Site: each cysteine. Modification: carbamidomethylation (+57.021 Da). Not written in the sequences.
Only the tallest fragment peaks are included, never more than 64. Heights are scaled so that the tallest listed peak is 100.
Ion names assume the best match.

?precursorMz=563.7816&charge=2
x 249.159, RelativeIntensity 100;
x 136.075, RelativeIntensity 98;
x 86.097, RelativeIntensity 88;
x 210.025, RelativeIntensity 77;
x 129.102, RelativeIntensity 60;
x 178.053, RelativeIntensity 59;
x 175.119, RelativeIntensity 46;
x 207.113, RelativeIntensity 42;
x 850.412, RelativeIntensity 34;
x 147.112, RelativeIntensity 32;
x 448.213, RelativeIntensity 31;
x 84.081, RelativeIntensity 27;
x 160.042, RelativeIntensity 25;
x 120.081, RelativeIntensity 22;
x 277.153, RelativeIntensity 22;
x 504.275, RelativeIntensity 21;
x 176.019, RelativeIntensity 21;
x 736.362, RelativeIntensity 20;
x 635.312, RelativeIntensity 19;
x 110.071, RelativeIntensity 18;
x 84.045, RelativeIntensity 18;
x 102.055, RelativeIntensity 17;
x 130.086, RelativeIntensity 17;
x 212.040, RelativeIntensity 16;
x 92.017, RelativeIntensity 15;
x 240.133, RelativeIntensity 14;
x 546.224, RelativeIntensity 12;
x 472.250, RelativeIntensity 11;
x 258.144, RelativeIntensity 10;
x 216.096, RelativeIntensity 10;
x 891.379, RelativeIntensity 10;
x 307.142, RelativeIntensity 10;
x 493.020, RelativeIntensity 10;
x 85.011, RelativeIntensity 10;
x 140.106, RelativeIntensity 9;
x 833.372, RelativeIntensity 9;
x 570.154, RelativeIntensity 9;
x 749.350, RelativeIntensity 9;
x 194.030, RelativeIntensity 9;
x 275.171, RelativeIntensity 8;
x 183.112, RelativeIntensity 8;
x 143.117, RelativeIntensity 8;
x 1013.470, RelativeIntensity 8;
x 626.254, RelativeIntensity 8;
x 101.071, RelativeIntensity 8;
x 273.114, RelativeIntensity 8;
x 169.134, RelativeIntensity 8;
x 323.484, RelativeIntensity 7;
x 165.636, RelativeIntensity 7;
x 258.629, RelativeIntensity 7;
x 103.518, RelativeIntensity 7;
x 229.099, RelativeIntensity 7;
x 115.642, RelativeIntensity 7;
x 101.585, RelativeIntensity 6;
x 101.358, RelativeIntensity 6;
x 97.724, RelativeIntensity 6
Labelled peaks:
249.159	a2
136.075	immonium Y
86.097	immonium L/I
129.102	y1-H2O
850.412	y7
147.112	y1
84.081	immonium K-NH3
277.153	b2
504.275	y4
736.362	y6
635.312	y5
84.045	immonium Q-NH3
130.086	y1-NH3
258.144	y2-NH3
216.096	NT internal
833.372	y7-NH3
275.171	y2
1013.470	y8
101.071	immonium Q
Proposed peptide: LYNTMTQQK
Reliability: 99%
Mods: none; Chemical formula: C48H79N13O16S; Calculated monoisotopic mass: 1125.5488 Da; Matched intensity: 50%; Bond coverage: 7 of 8; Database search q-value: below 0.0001; Precursor neutral mass: 1125.549 Da; Stretches of unproven order: T6-Q7

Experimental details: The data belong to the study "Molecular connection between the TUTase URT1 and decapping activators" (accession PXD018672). Material from Arabidopsis thaliana was analysed. Digestion was done with trypsin.